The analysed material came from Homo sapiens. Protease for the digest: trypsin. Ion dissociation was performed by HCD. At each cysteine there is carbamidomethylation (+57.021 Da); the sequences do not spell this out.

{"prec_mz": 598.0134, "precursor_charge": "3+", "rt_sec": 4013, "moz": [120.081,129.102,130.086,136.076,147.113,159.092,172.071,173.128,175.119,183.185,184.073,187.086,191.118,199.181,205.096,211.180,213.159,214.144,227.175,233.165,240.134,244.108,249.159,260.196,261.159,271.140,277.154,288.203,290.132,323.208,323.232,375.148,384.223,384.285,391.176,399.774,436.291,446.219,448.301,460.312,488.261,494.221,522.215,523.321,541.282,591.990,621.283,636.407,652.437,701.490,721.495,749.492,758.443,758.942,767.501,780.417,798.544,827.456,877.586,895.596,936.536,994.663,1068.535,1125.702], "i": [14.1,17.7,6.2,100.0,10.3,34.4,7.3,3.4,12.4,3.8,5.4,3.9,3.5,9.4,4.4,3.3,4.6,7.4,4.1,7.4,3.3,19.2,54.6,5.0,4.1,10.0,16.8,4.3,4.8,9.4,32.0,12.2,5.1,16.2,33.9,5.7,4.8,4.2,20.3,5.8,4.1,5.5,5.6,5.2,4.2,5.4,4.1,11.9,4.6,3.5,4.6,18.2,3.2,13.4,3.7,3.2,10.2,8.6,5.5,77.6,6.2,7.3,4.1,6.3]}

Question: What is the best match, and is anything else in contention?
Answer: {"YLFGWMVPPKISLLK": 0.99}

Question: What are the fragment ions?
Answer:
- imm. Y, 136.076
- y8, 895.596
- a2, 249.159
- imm. W, 159.092
- internal FGW, 391.176
- y8^2, 448.301
- internal GW, 244.108
- y1-18, 129.102
- b2, 277.154
- imm. F, 120.081
- internal GWM, 375.148
- internal PPKISL, 636.407
- y1, 147.113
- y7, 798.544
- internal PPK, 323.208
- internal LL-28, 199.181
- internal LF-28, 233.165
- y9, 994.663
- y10, 1125.702
- y1-17, 130.086
- y4, 460.312
- y7^2, 399.774
- internal FGWM, 522.215
- y8-18, 877.586
- internal PPKIS, 523.321
- y2, 260.196
- internal PPKI, 436.291
- internal PKISLL, 652.437
- internal FG, 205.096
- internal LF, 261.159
- internal LL, 227.175
- y6, 701.490
- y13^2, 758.443

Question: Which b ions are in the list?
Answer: b2.

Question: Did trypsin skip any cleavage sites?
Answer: Number missed: 1, directly after K10.

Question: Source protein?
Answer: Delta(24)-sterol reductase (DHCR24, Q15392), residues 353 to 367.

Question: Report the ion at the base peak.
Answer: The identity of the m/z 136.076 peak is imm. Y: the immonium ion of tyrosine.